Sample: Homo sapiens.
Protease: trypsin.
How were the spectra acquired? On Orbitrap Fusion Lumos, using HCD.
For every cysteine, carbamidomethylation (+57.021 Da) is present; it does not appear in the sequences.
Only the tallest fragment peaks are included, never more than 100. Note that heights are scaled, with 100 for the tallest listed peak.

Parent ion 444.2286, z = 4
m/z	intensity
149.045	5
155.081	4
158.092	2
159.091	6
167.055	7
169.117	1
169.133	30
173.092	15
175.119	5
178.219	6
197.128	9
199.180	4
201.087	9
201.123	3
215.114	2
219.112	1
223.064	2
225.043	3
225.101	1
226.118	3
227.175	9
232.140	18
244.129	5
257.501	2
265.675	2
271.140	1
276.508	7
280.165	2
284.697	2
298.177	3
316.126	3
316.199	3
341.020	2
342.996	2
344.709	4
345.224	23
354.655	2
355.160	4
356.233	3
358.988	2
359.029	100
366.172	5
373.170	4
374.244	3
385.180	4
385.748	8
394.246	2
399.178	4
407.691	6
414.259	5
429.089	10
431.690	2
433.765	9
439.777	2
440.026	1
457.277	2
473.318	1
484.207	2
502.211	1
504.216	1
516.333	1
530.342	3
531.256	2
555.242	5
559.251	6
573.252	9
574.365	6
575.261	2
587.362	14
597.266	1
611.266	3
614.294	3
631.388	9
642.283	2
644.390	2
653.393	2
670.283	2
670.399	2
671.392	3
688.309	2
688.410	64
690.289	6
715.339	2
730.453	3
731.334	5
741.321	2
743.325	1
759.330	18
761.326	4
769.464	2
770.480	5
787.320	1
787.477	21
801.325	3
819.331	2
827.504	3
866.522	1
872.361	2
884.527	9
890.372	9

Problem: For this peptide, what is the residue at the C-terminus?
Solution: The residue is arginine (R).

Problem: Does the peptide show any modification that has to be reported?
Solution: Yes. To report: a diglycine remnant of ubiquitin on K11.

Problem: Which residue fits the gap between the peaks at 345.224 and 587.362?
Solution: The interval measures 242.138 and matches lysine (K) with a diglycine remnant of ubiquitin, residue mass 242.138.

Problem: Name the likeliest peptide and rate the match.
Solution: AEDKEWMPVTK[GG]LGR
Confidence: 0.99

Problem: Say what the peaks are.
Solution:
y5 688.410
int. PV-CO 169.133
y3 345.224
y6 787.477
y2 232.140
b6 759.330
a2 173.092
y4 587.362
y7 884.527
int. PV 197.128
b2 201.087
y7-H2O^2+ 433.765
b5 573.252
b7 890.372
Imm-W 159.091
int. DKEW 559.251
b5-H2O 555.242
a6 731.334
y1 175.119
int. DK 244.129
int. EDK 373.170
int. EDK-H2O 355.160
y5^2+ 344.709
int. PVT 298.177
int. VT 201.123
int. PVTK[GG]L 653.393
int. KEWM 575.261
y5-H2O 670.399
y2-NH3 215.114
b6-H2O 741.321
int. TK[GG]L 457.277
y6-H2O 769.464
b7-H2O 872.361
b11^2+ 715.339
y1-NH3 158.092
y6^2+ 394.246
int. PVT-H2O 280.165
y7-H2O 866.522
int. EDKE 502.211

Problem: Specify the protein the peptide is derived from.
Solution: Small ribosomal subunit protein uS5 (RPS2, P15880), residues 55 to 68.